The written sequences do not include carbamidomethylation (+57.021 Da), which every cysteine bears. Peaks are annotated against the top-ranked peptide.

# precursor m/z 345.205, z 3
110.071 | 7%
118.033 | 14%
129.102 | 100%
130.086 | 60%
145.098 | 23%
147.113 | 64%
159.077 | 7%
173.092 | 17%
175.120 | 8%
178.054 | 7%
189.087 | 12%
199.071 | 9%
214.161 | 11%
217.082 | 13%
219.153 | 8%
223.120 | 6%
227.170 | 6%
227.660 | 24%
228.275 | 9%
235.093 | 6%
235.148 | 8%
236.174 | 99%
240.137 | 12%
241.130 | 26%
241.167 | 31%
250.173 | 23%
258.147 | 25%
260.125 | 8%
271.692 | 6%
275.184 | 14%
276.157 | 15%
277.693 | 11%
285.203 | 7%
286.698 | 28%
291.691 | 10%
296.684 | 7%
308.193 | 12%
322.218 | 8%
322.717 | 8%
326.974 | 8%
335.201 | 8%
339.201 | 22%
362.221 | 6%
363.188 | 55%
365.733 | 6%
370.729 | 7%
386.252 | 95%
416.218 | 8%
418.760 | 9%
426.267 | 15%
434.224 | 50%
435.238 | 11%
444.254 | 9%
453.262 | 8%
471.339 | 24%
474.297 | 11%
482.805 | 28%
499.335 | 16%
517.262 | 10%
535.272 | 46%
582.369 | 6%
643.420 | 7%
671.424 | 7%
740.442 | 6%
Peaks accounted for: 129.102 -> y1-H2O | 130.086 -> y1-NH3 | 147.113 -> y1 | 159.077 -> internal AS | 173.092 -> y3-H2O++ | 189.087 -> internal SQ[+0.9840]-CO | 199.071 -> internal SQ[+0.9840]-H2O | 217.082 -> internal SQ[+0.9840] | 241.130 -> b2-NH3 | 241.167 -> b4-H2O++ | 250.173 -> b4++ | 258.147 -> y2-H2O | 260.125 -> internal TAS | 276.157 -> y2 | 285.203 -> internal RK | 291.691 -> b5-H2O++ | 339.201 -> p-H2O+++ | 363.188 -> y3 | 370.729 -> b7-H2O++ | 386.252 -> b3 | 416.218 -> y4-H2O | 434.224 -> y4 | 435.238 -> b8-H2O++ | 444.254 -> b8++ | 471.339 -> a4 | 499.335 -> b4 | 517.262 -> y5-H2O | 535.272 -> y5 | 582.369 -> b5-H2O | 671.424 -> b6 | 740.442 -> b7-H2O
Interpretation: TRKITASQ[+0.9840]K
Probability: 99%
Modifications: deamidation on Q8 | Protein: Apolipophorins (LOC112453878, A0A6J1PMU0) | Precursor neutral mass: 1032.593 Da | Residues whose order the peaks leave open: T1-K3

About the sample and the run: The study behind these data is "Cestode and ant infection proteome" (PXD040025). Organism(s): Temnothorax nylanderi. The digesting enzyme was trypsin. Peptides were fragmented with HCD and the spectra were recorded on Q Exactive HF.